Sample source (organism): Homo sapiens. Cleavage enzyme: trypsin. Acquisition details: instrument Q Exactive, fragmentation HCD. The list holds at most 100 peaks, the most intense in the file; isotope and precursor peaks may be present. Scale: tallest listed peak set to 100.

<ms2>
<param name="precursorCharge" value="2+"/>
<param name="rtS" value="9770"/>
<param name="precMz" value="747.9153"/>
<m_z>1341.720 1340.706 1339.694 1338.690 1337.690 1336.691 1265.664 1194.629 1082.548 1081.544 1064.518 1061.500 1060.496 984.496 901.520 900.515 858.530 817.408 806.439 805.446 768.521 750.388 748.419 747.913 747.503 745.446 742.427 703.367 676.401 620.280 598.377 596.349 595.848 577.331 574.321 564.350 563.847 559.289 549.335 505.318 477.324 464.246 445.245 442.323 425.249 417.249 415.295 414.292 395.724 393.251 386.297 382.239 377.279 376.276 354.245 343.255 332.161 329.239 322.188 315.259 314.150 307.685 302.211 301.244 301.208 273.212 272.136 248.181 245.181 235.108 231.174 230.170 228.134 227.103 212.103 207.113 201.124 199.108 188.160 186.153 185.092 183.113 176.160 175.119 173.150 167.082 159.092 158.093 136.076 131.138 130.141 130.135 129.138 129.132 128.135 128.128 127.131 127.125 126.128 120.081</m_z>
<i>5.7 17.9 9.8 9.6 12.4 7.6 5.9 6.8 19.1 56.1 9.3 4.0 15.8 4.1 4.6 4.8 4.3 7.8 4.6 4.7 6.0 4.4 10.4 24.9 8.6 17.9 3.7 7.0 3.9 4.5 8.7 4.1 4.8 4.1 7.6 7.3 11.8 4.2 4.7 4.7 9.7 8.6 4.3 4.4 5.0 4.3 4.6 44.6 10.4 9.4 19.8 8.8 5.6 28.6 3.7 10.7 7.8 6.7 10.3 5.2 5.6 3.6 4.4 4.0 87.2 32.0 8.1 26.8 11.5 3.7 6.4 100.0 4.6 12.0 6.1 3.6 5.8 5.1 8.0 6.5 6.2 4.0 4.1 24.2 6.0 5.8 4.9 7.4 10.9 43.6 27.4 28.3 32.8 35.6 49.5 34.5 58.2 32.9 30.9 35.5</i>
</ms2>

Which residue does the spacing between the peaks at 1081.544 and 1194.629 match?
Taking the difference yields 113.085, in agreement with leucine or isoleucine (L/I), residue mass 113.084.

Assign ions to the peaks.
y1 = 175.119, y6 = 750.388, y8 = 984.496, y9 = 1081.544, y10 = 1194.629, b1 = 301.208, b2 = 414.292, b4 = 598.377, b5 = 745.446, b6 = 858.530, y1-NH3 = 158.093, y2-NH3 = 272.136, y5-NH3 = 620.280, y9-NH3 = 1064.518, a1 = 273.212, a2 = 386.297, precursor++ = 747.913, internal-PSF-H2O = 314.150, internal-PSF = 332.161, internal-IPSF = 445.245, internal-PSFLN = 559.289, F immonium = 120.081, intact tag = 230.170, reporter ion = 126.128, reporter ion = 127.125, reporter ion = 127.131, reporter ion = 128.128, reporter ion = 128.135, reporter ion = 129.132, reporter ion = 129.138, reporter ion = 130.135, reporter ion = 130.141, reporter ion = 131.138, intact tag M+1 = 231.174, b1 M+1 = 302.211, b2 M+1 = 415.295, precursor++ M+1 = 748.419, y9 M+1 = 1082.548

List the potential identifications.
1. [TMT6plex]-AIPSFLNSFNR [99%]

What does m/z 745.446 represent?
Identity of m/z 745.446: b5 - the first 5 residues (AIPSF), charge 1+.

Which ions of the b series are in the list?
b1, b2, b4, b5 and b6.